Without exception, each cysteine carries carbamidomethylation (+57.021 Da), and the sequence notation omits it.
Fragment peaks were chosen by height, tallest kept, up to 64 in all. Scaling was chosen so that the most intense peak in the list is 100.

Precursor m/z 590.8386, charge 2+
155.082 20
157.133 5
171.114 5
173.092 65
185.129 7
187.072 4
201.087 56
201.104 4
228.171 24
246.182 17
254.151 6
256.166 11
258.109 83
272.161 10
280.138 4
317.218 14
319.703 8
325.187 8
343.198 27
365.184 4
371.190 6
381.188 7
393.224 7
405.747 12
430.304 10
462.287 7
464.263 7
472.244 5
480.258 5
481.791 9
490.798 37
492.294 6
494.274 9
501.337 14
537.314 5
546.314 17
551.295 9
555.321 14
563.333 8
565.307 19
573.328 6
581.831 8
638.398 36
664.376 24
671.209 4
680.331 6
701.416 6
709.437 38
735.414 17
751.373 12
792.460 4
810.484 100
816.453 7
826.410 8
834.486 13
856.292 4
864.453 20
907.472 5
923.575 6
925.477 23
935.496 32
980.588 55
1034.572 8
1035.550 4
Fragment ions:
m/z 157.133: AL-CO internal
m/z 171.114: GL internal
m/z 173.092: a2
m/z 185.129: AL internal
m/z 187.072: EG internal
m/z 201.087: b2
m/z 228.171: y2-H2O
m/z 246.182: y2
m/z 254.151: GLT-H2O internal
m/z 256.166: ALA internal
m/z 258.109: b3
m/z 272.161: GLT internal
m/z 280.138: AHA internal
m/z 317.218: y3
m/z 319.703: y6^2
m/z 343.198: a4
m/z 371.190: b4
m/z 381.188: TAHA internal
m/z 393.224: AHAL internal
m/z 405.747: y8^2
m/z 430.304: y4
m/z 462.287: y9^2
m/z 472.244: b5
m/z 481.791: y10-H2O^2
m/z 490.798: y10^2
m/z 501.337: y5
m/z 546.314: y11-H2O^2
m/z 555.321: y11^2
m/z 581.831: precursor-H2O^2
m/z 638.398: y6
m/z 680.331: b7
m/z 709.437: y7
m/z 751.373: b8
m/z 810.484: y8
m/z 864.453: b9
m/z 923.575: y9
m/z 935.496: b10
m/z 980.588: y10
m/z 1034.572: b11
Match: AEGLTAHALAVK [firm, 99%]
Modifications: none
Bond coverage: 11 of 11
Organism: Aquifex aeolicus
Observed mass: 1179.663 Da
Order not fixed by the main ion series: none

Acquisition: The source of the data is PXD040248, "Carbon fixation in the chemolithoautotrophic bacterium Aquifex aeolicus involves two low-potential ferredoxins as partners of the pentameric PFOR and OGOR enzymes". Species: Aquifex aeolicus. The sample: strain: VF5; material: cells; medium: SME mineral medium with H2/CO2 and thiosulfate; time: late exponential phase; extract: soluble fraction. Peptides were produced with trypsin as the protease. Spectra were recorded on Q Exactive using HCD fragmentation.